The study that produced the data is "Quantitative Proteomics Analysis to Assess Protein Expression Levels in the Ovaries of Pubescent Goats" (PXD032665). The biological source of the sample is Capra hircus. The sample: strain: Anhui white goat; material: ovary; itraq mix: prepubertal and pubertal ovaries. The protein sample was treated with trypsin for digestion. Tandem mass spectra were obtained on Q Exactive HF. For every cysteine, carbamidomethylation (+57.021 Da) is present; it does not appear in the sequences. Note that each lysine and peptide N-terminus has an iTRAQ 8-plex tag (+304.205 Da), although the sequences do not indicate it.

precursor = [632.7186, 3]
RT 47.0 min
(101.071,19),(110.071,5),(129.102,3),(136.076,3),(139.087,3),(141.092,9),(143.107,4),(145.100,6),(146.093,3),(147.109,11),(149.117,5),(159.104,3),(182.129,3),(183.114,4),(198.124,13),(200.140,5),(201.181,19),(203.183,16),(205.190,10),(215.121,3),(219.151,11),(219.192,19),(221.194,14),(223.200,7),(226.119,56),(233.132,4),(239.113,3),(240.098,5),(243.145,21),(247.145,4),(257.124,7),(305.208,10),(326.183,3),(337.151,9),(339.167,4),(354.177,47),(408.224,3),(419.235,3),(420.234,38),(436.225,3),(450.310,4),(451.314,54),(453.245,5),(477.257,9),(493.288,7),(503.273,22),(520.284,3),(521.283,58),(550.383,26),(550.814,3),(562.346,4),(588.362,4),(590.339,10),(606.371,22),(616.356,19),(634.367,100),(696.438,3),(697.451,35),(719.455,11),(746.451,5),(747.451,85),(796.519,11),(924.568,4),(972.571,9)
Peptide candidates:
* DTIIPQQVFVK (99%)
Mods: only the fixed ones
Chemical formula: C74[13C]14H146N20[15N]2O23
Precursor mass error: -0.1 ppm
Cleavages seen: 9 of 10
Protein match: Membrane palmitoylated protein 6 (A0A8C2N983)
Organism: Capra hircus
Residues whose order the peaks leave open: P5-Q6
Ion assignments:
mz,ion
101.07,imm. Q
198.12,int(PQ-CO)
226.12,int(PQ)
247.15,int(VF)
257.12,int(QQ)
354.18,int(PQQ)
420.23,b1
451.31,y1
453.25,int(PQQV)
493.29,a2
503.27,b2-H2O
521.28,b2
550.38,y2
606.37,a3
616.36,b3-H2O
634.37,b3
697.45,y3
719.46,a4
747.45,b4
796.52,y4
924.57,y5
972.57,b6